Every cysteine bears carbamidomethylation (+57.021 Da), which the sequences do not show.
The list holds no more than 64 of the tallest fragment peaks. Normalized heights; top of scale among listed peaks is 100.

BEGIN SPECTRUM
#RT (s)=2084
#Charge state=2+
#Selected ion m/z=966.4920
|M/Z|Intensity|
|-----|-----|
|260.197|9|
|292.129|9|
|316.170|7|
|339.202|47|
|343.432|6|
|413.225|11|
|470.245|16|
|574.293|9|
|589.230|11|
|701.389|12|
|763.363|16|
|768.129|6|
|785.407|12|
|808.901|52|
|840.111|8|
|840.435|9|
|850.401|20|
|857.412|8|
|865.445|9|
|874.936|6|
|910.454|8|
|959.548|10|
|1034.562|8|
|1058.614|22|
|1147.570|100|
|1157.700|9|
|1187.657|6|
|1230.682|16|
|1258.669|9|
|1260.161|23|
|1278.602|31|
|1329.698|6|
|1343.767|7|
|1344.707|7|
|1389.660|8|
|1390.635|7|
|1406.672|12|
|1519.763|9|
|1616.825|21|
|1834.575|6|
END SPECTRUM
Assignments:
- b3, 316.17
- internal PIQ, 339.20
- b4, 413.23
- internal PIQM, 470.25
- y11^2, 574.29
- y7, 763.36
- b7, 785.41
- y15^2, 808.90
- y8, 850.40
- y16^2, 865.45
- y11, 1147.57
- y12, 1278.60
- y13-NH3, 1389.66
- y13, 1406.67
- y14, 1519.76
- y15, 1616.83
Top hit: MAIPIQMPSLSPTMTEGK [90%]
Modifications: none | Elemental formula: C83H142N20O26S3 | Monoisotopic mass: 1930.9566 Da | Mass error: +6.6 ppm | Backbone bonds with an ion: 8 of 17 | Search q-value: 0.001 | Source protein: Acetyltransferase component of pyruvate dehydrogenase complex (pdhC, Q1D8Y6) | Position in protein: 1-18 | Taxon: Myxococcus xanthus | Order not shown by the fragments: M1-A2, P8-L10, P12-K18

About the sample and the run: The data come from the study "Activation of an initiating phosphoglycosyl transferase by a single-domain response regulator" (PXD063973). Source organism: Myxococcus xanthus DK 1622. Conditions of this sample: strain: DK1622 background; material: cells. Proteins were proteolysed with trypsin. The peptide ions were fragmented by HCD; the mass spectrometer was Orbitrap Exploris 480.